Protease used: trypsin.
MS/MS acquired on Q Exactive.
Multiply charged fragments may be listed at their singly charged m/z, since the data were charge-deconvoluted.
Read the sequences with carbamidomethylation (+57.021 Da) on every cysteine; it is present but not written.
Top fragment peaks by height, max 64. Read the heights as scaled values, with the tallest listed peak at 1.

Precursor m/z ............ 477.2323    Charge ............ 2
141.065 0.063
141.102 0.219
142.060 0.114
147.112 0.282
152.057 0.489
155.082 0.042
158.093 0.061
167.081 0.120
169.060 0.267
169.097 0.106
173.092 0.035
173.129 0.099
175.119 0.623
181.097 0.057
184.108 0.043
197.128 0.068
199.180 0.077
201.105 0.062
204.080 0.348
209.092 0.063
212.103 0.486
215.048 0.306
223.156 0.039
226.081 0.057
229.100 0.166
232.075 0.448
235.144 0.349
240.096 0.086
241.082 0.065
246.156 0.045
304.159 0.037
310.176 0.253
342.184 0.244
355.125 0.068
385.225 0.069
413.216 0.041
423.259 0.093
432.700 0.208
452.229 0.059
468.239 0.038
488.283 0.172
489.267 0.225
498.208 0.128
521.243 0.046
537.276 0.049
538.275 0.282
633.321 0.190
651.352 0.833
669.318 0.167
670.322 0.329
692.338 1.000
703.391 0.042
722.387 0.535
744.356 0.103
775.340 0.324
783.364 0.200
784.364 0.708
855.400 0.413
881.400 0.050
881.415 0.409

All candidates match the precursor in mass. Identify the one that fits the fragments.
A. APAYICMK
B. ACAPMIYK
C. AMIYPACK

ACAPMIYK, candidate B. The number of matched b and y ions is 2 for A, 6 for B and 1 for C.

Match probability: 98%
Ion assignments: 147.112 y1+, 310.176 y2+, 423.259 y3+, 651.352 y5+, 722.387 y6+, 232.075 b2+, 537.276 y4-NH3+, 204.080 a2+, 342.184 int PMI